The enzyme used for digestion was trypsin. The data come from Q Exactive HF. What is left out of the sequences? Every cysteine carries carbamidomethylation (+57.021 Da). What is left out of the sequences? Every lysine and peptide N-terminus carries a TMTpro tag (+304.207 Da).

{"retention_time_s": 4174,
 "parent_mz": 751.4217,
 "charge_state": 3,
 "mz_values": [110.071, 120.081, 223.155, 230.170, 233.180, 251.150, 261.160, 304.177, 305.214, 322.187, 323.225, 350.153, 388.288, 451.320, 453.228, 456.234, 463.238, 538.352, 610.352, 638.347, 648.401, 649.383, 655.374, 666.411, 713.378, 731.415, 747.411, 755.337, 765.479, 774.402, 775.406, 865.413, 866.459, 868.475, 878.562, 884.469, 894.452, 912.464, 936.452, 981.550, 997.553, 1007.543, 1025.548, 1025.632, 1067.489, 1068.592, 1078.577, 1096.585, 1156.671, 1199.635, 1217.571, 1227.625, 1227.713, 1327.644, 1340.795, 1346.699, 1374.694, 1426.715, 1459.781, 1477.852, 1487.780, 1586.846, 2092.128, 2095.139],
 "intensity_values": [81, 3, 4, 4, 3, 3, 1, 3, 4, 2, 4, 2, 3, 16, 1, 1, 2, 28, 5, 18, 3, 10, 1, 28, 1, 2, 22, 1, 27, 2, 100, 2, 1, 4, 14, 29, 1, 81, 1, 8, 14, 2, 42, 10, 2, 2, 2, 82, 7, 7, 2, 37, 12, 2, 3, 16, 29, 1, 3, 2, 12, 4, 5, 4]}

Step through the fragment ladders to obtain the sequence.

Precursor at m/z 751.4217 and 3+, hence neutral mass 2251.243 Da.

y-ion series, C-terminus onward, starting at 19.018 (water plus a proton):
y1 451.320: +432.302 = K(+304.21)
y2 538.352: +87.032 = S
y3 666.411: +128.059 = Q
y4 765.479: +99.068 = V
y5 878.562: +113.083 = L/I
y6 1025.632: +147.070 = F
y7 1156.671: +131.039 = M
y8 1227.713: +71.042 = A
y9 1340.795: +113.082 = L/I
y10 1477.852: +137.057 = H
Whole peptide (MH+) minus the last y ion: 774.40 = a gap (residues unknown)

b series (read from the N-terminus; start 1.007, a proton):
b 638.347: +637.340 = possibly F + W, or M(+15.99) + W, after taking off the terminal +304.21
b 775.406: +137.059 = H
b 912.464: +137.058 = H
b 1025.548: +113.084 = L/I
b 1096.585: +71.037 = A
b 1227.625: +131.040 = M
b 1374.694: +147.069 = F
b 1487.780: +113.086 = L/I
b 1586.846: +99.066 = V
Step from the final b ion to the whole peptide (MH+ - H2O): 647.39 = a gap (residues unknown)

That gives [637.340 Da]HHLAMFLVQSK; these steps do not settle the rest. Read L as L or I.

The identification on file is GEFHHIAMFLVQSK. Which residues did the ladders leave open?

(+304.21)-GEF accounts for the 637.340 gap (calc. 637.340).
Peptide mass: 2251.243 Da (calculated).

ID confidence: 99%
Assignments:
* 110.071 = imm(H)
* 120.081 = imm(F)
* 223.155 = internal HI-28
* 251.150 = internal HI
* 261.160 = internal FL
* 305.214 = whole tag
* 322.187 = internal HIA
* 350.153 = internal AMF
* 451.320 = y1
* 453.228 = internal HIAM
* 463.238 = internal IAMF
* 538.352 = y2
* 610.352 = a3
* 638.347 = b3
* 648.401 = y3-18
* 649.383 = y3-17
* 666.411 = y3
* 747.411 = a4
* 765.479 = y4
* 775.406 = b4
* 878.562 = y5
* 884.469 = a5
* 894.452 = b5-18
* 912.464 = b5
* 997.553 = a6
* 1007.543 = b6-18
* 1025.548 = b6
* 1025.632 = y6
* 1068.592 = a7
* 1078.577 = b7-18
* 1096.585 = b7
* 1156.671 = y7
* 1199.635 = a8
* 1227.625 = b8
* 1227.713 = y8
* 1340.795 = y9
* 1346.699 = a9
* 1374.694 = b9
* 1459.781 = a10
* 1477.852 = y10
* 1487.780 = b10
* 1586.846 = b11